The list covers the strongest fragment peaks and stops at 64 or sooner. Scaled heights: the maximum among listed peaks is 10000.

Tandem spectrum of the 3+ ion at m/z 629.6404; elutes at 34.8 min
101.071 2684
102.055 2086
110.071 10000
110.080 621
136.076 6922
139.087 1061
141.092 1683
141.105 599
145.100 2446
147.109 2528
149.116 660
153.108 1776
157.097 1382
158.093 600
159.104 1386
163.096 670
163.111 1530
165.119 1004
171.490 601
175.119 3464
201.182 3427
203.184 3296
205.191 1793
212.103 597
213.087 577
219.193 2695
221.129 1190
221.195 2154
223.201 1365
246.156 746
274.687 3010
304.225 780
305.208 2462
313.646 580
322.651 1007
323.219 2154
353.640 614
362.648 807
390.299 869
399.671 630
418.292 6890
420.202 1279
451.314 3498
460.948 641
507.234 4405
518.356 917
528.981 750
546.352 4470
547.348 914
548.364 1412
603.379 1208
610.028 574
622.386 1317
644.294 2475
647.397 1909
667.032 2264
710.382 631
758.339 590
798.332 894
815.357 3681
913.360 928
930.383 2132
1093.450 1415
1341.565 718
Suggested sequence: (itraq8)-LQTFYDGNHSC(pam)AR (highly likely, 90%)
Modifications: an iTRAQ 8-plex tag on the N-terminus and propionamide on C11; Calculated mass: 1885.9048 Da; Mass error: -2.9 ppm; Share of listed intensity explained: 50%; Backbone bonds with an ion: 12 of 12; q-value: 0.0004; Protein's organism: Capra hircus; Stretches of unproven order: none
Peak identities:
immonium Q: 101.071
immonium H: 110.071
immonium Y: 136.076
y1-NH3: 158.093
y1: 175.119
y2: 246.156
y5-H2O 2+: 313.646
y5 2+: 322.651
a1: 390.299
y7-NH3 2+: 399.671
b1: 418.292
y3: 420.202
y4: 507.234
a2: 518.356
b2: 546.352
y5: 644.294
b3: 647.397
y6: 758.339
y7-NH3: 798.332
y7: 815.357
y8-NH3: 913.360
y8: 930.383
y9: 1093.450
y11: 1341.565

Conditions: Taxon: Capra hircus. Conditions of this sample: strain: Anhui white goat; material: ovary; itraq mix: prepubertal and pubertal ovaries. enzyme=trypsin. Mass spectrometer used: Q Exactive HF.